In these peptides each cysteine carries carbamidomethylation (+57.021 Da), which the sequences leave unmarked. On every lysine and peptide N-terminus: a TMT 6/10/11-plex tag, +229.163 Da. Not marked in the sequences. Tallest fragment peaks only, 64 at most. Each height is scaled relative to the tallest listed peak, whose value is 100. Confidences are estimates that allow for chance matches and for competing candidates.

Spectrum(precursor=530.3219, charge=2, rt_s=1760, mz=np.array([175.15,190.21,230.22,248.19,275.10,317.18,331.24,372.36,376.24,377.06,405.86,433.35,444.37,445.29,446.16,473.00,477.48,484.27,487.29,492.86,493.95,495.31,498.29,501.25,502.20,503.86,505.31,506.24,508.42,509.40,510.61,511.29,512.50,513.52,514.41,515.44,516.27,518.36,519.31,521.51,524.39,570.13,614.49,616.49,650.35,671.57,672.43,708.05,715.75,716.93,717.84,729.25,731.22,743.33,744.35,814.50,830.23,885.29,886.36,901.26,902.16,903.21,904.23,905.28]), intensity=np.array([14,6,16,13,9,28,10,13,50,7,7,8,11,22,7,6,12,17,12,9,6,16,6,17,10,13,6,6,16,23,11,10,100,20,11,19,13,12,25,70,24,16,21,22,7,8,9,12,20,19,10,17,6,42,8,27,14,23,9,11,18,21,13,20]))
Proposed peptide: TLGIEAAR
Probability correct: 99%
Modified residues: only the fixed ones; Molecular formula: C43[13C]4H83N12[15N]O14; Monoisotopic mass: 1058.6287 Da; Precursor mass error: +0.5 ppm; Explained intensity: 29%; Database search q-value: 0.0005; Taxon: Homo sapiens; Neutral mass: 1058.629 Da
Annotated peaks: 175.15 y1 | 317.18 y3 | 331.24 b1 | 444.37 b2 | 501.25 b3 | 521.51 precursor-H2O²⁺ | 614.49 b4 | 616.49 y6 | 729.25 y7 | 743.33 b5 | 744.35 b5 13C | 814.50 b6 | 885.29 b7 | 886.36 b7 13C

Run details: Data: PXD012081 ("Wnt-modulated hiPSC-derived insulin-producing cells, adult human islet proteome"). The analysed material came from Homo sapiens. Protease: trypsin. Measured on Orbitrap Fusion (CID). Fragment tolerance: 0.5 m/z.